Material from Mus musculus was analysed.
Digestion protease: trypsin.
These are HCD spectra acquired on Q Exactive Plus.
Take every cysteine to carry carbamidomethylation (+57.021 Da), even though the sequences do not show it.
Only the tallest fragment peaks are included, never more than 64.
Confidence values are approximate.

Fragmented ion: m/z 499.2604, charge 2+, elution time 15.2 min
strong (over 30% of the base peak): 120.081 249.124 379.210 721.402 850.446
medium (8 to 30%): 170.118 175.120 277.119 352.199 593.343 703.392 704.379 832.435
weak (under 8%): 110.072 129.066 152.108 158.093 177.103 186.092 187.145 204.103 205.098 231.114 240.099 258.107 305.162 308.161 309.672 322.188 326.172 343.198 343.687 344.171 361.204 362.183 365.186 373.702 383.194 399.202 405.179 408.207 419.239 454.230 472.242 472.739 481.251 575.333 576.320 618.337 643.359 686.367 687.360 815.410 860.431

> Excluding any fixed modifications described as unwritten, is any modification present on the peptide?
Yes, this peptide has hydroxyisobutyrylation on K4.

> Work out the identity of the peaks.
imm. F = 120.081; y1-NH3 = 158.093; y1 = 175.120; internal GF-CO = 177.103; internal GF = 205.098; internal EQ-H2O = 240.099; a2 = 249.124; internal EQ = 258.107; b2 = 277.119; y2-NH3 = 305.162; y2 = 322.188; internal QK(hib) = 343.198; y5^2 = 361.204; y3-NH3 = 362.183; y3 = 379.210; b3 = 405.179; internal EQK(hib)-H2O = 454.230; internal EQK(hib) = 472.242; y4-H2O = 575.333; y4-NH3 = 576.320; y4 = 593.343; y5-NH3 = 704.379; y5 = 721.402; y6-H2O = 832.435; y6 = 850.446

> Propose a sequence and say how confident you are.
FEQK(hib)GFR
Confidence in the match: highly likely
Alternatives: none